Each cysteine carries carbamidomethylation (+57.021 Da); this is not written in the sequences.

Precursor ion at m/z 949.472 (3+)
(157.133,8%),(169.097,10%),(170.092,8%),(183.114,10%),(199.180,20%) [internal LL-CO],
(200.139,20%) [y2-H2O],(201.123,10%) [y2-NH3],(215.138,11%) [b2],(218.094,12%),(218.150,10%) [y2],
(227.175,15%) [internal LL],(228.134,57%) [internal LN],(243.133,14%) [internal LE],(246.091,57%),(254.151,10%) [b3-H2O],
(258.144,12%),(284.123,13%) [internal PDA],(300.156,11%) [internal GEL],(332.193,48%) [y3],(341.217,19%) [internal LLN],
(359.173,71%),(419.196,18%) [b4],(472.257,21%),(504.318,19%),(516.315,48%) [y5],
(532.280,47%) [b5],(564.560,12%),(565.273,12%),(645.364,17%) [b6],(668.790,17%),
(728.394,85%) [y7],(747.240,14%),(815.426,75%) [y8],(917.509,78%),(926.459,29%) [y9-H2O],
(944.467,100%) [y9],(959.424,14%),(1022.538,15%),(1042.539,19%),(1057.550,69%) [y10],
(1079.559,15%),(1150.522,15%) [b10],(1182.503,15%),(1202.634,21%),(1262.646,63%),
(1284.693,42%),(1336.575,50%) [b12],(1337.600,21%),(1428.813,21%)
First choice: ITGM[+15.9949]LLEM[+15.9949]DNGELLNLLESPDALNAK (confidence 0.90)
Modified residues: oxidation on M4 and oxidation on M8; Calculated monoisotopic mass: 2845.4089 Da; Cleavages seen: 13 of 25; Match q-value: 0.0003; Order not fixed by the main ion series: I1-T2, G3-M4, E7-N10, G11-E12, L13-L16, P20-D21, A22-L23, A25-K26

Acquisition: Peptides were generated by digestion with trypsin. Mass spectrometer: Orbitrap Fusion.